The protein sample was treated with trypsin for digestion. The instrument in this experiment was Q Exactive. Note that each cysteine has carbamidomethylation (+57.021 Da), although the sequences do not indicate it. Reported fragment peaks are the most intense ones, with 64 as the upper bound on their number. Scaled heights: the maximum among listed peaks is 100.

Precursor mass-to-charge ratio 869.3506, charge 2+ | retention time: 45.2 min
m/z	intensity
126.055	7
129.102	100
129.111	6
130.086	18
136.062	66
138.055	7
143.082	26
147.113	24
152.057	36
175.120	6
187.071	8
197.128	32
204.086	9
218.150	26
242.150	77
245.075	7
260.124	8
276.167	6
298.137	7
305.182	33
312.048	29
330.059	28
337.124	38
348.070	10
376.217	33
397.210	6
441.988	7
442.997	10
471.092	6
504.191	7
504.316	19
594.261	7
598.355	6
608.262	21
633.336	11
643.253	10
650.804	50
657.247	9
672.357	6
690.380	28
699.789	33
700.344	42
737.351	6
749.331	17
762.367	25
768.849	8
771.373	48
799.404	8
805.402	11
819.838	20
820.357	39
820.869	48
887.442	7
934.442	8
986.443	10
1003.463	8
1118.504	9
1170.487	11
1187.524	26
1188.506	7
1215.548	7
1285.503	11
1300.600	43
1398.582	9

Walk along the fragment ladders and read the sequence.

The neutral mass of the precursor (m/z 869.3506, 2+) is 1736.687 Da.

For the y series, read from the C-terminus and start from water plus a proton (19.018):
y1 147.113: +128.095 = K
y2 218.150: +71.037 = A
y3 305.182: +87.032 = S
y4 376.217: +71.035 = A
y5 504.316: +128.099 = K
y? 690.380: +186.064 = a gap that fits W, or A + D, or E + G (order open)
y? 805.402: +115.022 = D
y? 934.442: +129.040 = E
Gap between the last y ion and the whole peptide (MH+): 803.25 = a gap that this step does not resolve

b fragments, read from the N-terminus, starting with one proton (1.007):
b2 143.082: +142.075 = a gap consistent with A + A
b3 242.150: +99.068 = V

b 242.150 plus y 934.442 differs from the neutral mass plus two protons by 562.11 = a gap that this step does not resolve

What the steps support is <142.075>V<562.11>ED<186.064>KASAK; they leave the rest open.

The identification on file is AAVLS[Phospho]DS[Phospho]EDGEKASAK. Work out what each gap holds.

- AA: calculated 142.074, observed 142.075
- LS[Phospho]DS[Phospho]: calculated 562.108, observed 562.11
- GE: calculated 186.064, observed 186.064
Whole peptide: calculated 1736.691 Da, measured 1736.687.

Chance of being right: 99%
Peak annotations: y_1-H2O (129.102), y_1-NH3 (130.086), b_2 (143.082), y_1 (147.113), y_2 (218.150), b_3 (242.150), y_3 (305.182), y_4 (376.217), y_5 (504.316), y_12-H3PO4²⁺ (643.253), y_7-H2O (672.357), y_7 (690.380), y_13-H3PO4²⁺ (699.789), y_14-H3PO4²⁺ (749.331), y_8 (805.402), parent-H3PO4²⁺ (820.357), y_9 (934.442), y_10-H3PO4 (1003.463), y_11-H3PO4 (1118.504), y_12-H3PO4 (1285.503), y_13-H3PO4 (1398.582)